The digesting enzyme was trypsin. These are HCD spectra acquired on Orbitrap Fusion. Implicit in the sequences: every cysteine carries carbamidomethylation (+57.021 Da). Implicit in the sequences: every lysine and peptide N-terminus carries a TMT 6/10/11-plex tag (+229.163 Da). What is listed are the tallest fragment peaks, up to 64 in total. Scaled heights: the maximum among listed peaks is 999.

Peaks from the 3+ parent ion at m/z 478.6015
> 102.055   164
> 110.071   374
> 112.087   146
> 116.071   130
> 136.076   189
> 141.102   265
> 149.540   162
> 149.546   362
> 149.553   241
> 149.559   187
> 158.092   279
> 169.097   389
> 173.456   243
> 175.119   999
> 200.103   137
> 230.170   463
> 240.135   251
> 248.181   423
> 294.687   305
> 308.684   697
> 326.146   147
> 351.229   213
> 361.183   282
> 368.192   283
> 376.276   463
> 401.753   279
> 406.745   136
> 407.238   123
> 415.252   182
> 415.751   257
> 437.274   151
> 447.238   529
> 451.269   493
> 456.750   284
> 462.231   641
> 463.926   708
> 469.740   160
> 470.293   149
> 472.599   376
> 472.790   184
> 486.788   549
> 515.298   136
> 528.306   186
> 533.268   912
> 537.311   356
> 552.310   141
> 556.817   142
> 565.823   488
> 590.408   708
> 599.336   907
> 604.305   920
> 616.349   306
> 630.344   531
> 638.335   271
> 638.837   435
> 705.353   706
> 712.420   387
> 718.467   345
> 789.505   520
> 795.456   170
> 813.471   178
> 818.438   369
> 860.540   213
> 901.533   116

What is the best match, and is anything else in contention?
RTELTAATGER (confidence 0.99)

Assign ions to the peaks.
102.055 immonium E, 112.087 immonium R-NH3, 158.092 y1-NH3, 175.119 y1, 230.170 tag ion, 308.684 b3^2, 361.183 y3, 406.745 b5-H2O^2, 407.238 b5-NH3^2, 415.751 b5^2, 451.269 b6^2, 462.231 y4, 470.293 b2-NH3, 472.599 p-H2O^3, 486.788 b7^2, 528.306 b8-H2O^2, 533.268 y5, 537.311 b8^2, 556.817 b9-H2O^2, 565.823 b9^2, 599.336 b3-NH3, 604.305 y6, 630.344 b10^2, 705.353 y7, 712.420 b4-NH3, 813.471 b5-NH3, 818.438 y8, 901.533 b6

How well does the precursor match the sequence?
Expected m/z 478.6018; deviation -0.7 ppm.

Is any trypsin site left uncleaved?
No cut occurred after R1, so the count is 1.

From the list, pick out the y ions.
y1, y3, y4, y5, y6, y7 and y8.